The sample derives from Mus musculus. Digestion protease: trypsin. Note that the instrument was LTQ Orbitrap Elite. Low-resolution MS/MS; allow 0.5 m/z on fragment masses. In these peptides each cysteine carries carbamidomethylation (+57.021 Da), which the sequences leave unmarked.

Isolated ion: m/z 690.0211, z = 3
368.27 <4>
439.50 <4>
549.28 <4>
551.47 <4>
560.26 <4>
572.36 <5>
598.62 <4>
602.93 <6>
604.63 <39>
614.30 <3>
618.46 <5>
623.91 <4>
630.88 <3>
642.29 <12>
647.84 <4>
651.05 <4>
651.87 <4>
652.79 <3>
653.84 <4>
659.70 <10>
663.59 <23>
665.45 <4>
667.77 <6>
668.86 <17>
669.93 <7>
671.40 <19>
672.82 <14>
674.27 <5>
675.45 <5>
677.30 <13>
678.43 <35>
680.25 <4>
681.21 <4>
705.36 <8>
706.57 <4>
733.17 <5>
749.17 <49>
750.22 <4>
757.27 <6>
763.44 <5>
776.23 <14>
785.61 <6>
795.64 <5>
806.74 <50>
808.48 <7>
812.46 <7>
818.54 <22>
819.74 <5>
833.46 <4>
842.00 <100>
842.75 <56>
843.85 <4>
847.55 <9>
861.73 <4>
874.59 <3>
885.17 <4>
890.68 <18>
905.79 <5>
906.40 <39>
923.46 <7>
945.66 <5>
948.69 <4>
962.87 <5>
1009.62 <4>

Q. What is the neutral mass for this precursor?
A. Taking the proton mass 1.00728 off the m/z and then multiplying by 3 gives 2067.041 Da.

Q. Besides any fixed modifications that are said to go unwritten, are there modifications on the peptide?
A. Nope.

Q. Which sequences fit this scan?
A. GSLKADYVREMLTTQAER - high

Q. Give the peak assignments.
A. 572.36 b6, 604.63 y5 or y15³⁺, 642.29 y16³⁺, 671.40 y17³⁺, 705.36 y6, 749.17 y12²⁺, 806.74 y13²⁺, 818.54 y7, 819.74 y7 13C, 842.00 y14²⁺, 847.55 b15²⁺, 906.40 y15²⁺